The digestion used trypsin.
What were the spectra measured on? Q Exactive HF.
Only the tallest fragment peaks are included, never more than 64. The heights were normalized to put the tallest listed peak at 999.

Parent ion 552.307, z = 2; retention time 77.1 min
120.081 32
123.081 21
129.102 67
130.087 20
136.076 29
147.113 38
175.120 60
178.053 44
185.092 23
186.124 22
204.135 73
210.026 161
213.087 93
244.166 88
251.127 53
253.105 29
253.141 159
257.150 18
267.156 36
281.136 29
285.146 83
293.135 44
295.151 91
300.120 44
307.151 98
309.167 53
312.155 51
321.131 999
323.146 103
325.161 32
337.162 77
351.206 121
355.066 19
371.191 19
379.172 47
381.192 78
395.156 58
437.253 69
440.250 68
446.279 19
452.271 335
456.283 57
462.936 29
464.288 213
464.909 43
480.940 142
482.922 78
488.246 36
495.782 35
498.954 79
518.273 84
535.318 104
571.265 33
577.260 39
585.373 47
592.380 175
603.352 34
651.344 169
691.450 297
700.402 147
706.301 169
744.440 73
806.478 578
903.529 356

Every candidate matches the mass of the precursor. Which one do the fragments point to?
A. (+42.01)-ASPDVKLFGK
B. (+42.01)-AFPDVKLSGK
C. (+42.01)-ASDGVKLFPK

It's A: (+42.01)-ASPDVKLFGK. Match counts for b and y ions: 10 for A, 3 for B and 5 for C.

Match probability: 99%
Fragment assignments:
mz,ion
120.08,imm. F
129.10,y1-H2O
130.09,y1-NH3
147.11,y1
186.12,y2-H2O
204.14,y2
300.12,int(SPD)
312.16,b6-NH3++
351.21,y3
395.16,b4-H2O
440.25,int(PDVK)
446.28,y4-H2O
452.27,y8++
456.28,int(DVKL)
464.29,y4
495.78,y9++
592.38,y5
691.45,y6
700.40,int(PDVKLF)
806.48,y7
903.53,y8